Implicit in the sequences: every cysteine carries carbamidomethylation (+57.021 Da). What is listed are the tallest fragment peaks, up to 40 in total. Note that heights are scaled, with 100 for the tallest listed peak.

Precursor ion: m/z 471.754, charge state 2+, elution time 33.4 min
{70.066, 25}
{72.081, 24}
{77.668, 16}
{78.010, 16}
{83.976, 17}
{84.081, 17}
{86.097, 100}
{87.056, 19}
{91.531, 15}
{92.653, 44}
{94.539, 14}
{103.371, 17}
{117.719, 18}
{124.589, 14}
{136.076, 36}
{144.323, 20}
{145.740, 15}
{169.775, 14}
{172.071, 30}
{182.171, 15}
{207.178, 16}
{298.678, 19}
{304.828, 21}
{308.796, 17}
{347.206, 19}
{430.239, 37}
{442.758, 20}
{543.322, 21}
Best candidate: NGDILPSAR
Estimated confidence: high
Bonds covered: 3 of 8; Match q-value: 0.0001; Precursor neutral mass: 941.493 Da
Peak annotations: [(70.066, "P immonium"), (86.097, "L/I immonium"), (87.056, "a1+"), (172.071, "b2+"), (430.239, "y4+"), (543.322, "y5+")]

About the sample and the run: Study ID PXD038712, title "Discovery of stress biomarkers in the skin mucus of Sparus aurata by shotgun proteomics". Taxonomy: Sparus aurata. Recorded for this sample: material: skin mucus; treatment: hypoxia. Proteins were subjected to digestion with trypsin. Mass spectrometer used: Q Exactive.